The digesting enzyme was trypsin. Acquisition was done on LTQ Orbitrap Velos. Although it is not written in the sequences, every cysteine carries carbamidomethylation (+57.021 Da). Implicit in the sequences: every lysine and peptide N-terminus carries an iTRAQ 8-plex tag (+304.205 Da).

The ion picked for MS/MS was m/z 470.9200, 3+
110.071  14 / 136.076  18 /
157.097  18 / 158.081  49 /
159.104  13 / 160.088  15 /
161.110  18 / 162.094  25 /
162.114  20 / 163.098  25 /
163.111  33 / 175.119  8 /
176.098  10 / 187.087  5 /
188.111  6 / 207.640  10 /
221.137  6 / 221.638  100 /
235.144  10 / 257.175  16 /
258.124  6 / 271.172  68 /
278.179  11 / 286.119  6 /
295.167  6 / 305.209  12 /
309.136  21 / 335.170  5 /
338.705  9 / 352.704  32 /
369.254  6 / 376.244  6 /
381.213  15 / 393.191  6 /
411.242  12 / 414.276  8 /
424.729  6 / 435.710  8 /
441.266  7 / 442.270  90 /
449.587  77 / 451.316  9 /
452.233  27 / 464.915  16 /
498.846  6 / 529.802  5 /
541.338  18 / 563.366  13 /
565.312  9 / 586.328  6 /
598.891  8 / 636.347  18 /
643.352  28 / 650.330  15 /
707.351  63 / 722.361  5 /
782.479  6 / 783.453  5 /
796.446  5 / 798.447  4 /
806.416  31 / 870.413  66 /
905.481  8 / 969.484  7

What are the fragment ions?
y1 +R = 175.119, y3 +AM(ox) = 393.191, y6 +SGL = 650.330, y7 +G = 707.351, y8 +Y = 870.413, y8++ = 435.710, y9 +V = 969.484, b1 +H = 442.270, b1++ = 221.638, b2 +V = 541.338, b2++ = 271.172, b3++ +Y = 352.704, b4++ +G = 381.213, b5++ +S = 424.729, b6 +G = 905.481, y6-CH4SO = 586.328, y7-CH4SO = 643.352, y8-CH4SO = 806.416, a1 = 414.276, p-CH4SO+++ = 449.587, p-H2O+++ = 464.915, Imm-H = 110.071, Imm-Y = 136.076

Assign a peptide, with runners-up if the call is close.
HVYGSGLAM(ox)R, 0.99